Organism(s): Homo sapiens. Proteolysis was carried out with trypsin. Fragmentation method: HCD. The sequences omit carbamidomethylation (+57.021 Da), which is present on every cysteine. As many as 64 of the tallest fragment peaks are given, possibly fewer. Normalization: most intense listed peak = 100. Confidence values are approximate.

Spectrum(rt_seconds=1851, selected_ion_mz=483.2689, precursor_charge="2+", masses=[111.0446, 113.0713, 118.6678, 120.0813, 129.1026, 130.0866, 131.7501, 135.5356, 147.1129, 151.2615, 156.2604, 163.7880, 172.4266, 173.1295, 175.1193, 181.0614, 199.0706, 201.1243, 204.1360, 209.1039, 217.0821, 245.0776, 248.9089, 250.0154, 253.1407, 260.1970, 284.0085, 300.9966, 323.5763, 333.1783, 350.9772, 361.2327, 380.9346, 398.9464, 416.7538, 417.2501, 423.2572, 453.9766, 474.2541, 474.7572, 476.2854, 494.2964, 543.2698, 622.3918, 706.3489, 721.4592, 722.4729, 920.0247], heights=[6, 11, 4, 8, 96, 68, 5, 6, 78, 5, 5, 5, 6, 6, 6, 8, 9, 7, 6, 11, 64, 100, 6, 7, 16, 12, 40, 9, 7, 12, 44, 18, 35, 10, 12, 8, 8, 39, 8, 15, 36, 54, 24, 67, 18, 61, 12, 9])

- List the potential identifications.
  DEVKAYLK (prob. 0.99)

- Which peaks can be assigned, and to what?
  y1-H2O	129.10
y1-NH3	130.09
y1	147.11
a2	217.08
b2	245.08
y2	260.20
y6^2+	361.23
y7-H2O^2+	416.75
y3	423.26
precursor-NH3^2+	474.76
y4-H2O	476.29
y4	494.30
b5	543.27
y5	622.39
b6	706.35
y6	721.46